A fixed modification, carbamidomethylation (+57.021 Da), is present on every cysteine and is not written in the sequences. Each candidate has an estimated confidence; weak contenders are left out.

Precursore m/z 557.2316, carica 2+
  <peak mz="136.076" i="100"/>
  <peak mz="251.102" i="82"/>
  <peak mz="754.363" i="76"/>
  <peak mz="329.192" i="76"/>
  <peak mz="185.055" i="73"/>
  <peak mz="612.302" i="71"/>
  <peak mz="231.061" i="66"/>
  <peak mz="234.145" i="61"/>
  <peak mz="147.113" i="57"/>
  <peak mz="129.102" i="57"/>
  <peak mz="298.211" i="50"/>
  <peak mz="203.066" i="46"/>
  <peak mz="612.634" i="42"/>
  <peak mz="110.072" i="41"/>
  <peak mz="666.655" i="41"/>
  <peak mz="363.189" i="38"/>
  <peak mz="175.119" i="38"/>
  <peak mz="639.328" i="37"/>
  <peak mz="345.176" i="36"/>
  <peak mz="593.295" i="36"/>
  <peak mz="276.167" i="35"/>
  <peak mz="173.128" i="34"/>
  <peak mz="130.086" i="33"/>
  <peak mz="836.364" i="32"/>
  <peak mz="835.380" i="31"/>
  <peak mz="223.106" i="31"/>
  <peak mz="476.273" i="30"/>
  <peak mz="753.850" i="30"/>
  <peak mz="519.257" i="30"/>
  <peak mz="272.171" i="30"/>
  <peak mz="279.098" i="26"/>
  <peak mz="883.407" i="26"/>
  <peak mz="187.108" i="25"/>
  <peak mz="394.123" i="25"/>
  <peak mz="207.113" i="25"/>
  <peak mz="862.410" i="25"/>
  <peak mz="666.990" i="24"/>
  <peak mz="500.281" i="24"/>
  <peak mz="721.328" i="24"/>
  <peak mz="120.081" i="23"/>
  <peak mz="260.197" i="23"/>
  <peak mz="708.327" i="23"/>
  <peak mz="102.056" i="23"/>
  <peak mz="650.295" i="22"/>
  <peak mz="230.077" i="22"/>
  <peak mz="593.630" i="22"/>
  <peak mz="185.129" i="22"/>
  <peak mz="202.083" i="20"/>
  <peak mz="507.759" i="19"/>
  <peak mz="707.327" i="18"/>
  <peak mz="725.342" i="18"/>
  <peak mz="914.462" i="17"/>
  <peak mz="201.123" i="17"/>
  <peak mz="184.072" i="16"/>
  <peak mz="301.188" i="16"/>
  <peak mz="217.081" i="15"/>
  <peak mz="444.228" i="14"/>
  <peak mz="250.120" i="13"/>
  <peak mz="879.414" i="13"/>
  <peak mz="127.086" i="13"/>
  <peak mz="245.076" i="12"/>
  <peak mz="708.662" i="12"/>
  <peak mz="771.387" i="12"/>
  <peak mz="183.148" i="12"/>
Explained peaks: 102.056 (immonium E) | 129.102 (y1-H2O) | 130.086 (y1-NH3) | 136.076 (immonium Y) | 147.113 (y1) | 203.066 (a2) | 231.061 (b2) | 234.145 (y2) | 345.176 (y3-H2O) | 363.189 (y3) | 476.273 (y4) | 639.328 (y5) | 754.363 (y6) | 883.407 (y7)
Top hit: DDEDYIESK
Probability correct: 0.99
Alternatives: none
Modified residues: none | Calculated monoisotopic mass: 1112.4510 Da | Explained intensity: 33% | Backbone bonds with an ion: 7 of 8 | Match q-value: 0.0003 | Order not shown by the fragments: none
Further peaks fit a co-eluting peptide: DYDAMGADTR (2+), giving 175.119 (y1) | 276.167 (y2) | 279.098 (b2) | 394.123 (b3) | 519.257 (y5) | 650.295 (y6) | 721.328 (y7) | 836.364 (y8)

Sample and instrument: The protease here was trypsin. Fragmentation used: HCD.